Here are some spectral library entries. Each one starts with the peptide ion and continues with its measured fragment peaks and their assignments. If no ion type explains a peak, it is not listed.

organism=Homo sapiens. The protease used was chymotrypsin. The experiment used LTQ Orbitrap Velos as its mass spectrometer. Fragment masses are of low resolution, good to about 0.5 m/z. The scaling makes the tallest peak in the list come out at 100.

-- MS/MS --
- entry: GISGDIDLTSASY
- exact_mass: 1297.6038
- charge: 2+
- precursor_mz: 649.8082
(269.2 5.7) (y(2))
(322.3 6.4) (y(3)-H2O)
(427.4 12.0) (y(4))
(430.3 6.1) (b(5))
(528.2 16.9) (y(5))
(543.3 24.3) (b(6))
(623.3 15.9) (y(6)-H2O)
(640.6 100.0) (p-H2O++)
(658.4 6.6) (b(7))
(756.4 43.7) (y(7))
(771.5 21.1) (b(8))
(869.5 4.9) (y(8))
(872.5 29.6) (b(9))
(1030.6 17.5) (b(11))
(1117.5 15.1) (b(12))
Match confidence: 99%

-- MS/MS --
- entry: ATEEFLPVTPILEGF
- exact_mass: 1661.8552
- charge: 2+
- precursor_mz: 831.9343
(673.4 13.9) (b(6)-H2O)
(674.5 8.0) (b(6)-H2O M+1)
(691.4 62.0) (b(6))
(692.5 32.3) (b(6) M+1)
(776.7 17.2) (y(7))
(823.2 8.9) (p-H2O++)
(887.6 13.3) (b(8))
(888.5 7.1) (b(8) M+1)
(972.6 100.0) (y(9))
(1440.9 3.3) (b(13))
Match confidence: 99%

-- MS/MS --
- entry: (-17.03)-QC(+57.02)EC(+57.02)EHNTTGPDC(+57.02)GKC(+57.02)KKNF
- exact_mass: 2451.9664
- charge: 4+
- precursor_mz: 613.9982
(272.1 22.1) (b(2))
(401.2 16.7) (b(3))
(402.2 5.2) (b(3) M+1)
(521.5 39.6) (y(8)++ or b(8)++)
(588.9 36.6) (y(15)+++)
(600.7 29.3) (b(10)++)
(632.0 68.4) (y(16)+++)
(656.1 94.0) (y(11)++)
(685.1 100.0) (y(17)+++)
(706.6 61.8) (y(12)++)
(728.2 79.9) (y(18)+++)
Match confidence: 99%